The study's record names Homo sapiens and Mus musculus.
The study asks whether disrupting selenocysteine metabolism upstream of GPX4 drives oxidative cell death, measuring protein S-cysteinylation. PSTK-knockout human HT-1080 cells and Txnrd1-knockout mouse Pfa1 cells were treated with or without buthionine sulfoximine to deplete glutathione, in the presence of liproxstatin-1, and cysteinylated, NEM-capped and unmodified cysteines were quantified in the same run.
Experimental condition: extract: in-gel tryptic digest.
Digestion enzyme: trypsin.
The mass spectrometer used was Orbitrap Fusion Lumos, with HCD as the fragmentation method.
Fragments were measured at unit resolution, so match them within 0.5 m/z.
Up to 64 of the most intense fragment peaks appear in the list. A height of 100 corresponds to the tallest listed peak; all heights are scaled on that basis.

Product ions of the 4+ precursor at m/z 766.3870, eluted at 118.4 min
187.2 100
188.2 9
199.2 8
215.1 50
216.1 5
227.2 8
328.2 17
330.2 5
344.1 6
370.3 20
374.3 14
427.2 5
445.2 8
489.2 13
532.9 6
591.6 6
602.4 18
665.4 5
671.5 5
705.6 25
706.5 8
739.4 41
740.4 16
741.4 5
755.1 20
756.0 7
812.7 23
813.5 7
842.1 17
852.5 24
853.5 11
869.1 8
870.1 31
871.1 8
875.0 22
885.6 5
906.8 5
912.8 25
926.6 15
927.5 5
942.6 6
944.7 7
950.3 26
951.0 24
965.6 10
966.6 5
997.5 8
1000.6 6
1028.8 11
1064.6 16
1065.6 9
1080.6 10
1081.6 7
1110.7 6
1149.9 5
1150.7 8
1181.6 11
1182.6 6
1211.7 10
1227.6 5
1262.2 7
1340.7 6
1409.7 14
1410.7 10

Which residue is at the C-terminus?
R, that is, arginine.

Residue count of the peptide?
Residue count: 26.

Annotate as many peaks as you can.
187.2 a2 | 215.1 b2 | 328.2 b3 | 370.3 y6++ | 374.3 y3 | 489.2 y4 | 532.9 b10++ | 602.4 y5 | 705.6 y11++ | 739.4 y6 | 740.4 y6 13C | 755.1 y12++ | 812.7 y13++ | 842.1 y21+++ | 852.5 y7 | 853.5 y7 13C | 870.1 y14++ | 875.0 y22+++ | 912.8 y23+++ | 926.6 y15++ | 950.3 y24+++ | 965.6 y8 | 966.6 y8 13C | 1028.8 y17++ | 1064.6 b10 | 1065.6 b10 13C | 1080.6 y9 | 1081.6 y9 13C | 1149.9 y19++ | 1181.6 y10 | 1182.6 y10 13C | 1211.7 b11 | 1262.2 y21++ | 1409.7 y11 | 1410.7 y11 13C

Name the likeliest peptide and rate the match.
TLLIVSHDQGFLDDVC(nem)TDIIHLDAQR
How sure: very high, 99%

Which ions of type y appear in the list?
y3, y4, y5, y6, y7, y8, y9, y10, y11, y12, y13, y14, y15, y17, y19, y21, y22, y23 and y24.

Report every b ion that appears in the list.
b2, b3, b10 and b11.

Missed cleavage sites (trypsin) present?
Missed sites: 0.

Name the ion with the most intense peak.
m/z 187.2: a2, the first 2 residues (TL), charge 1+, minus CO.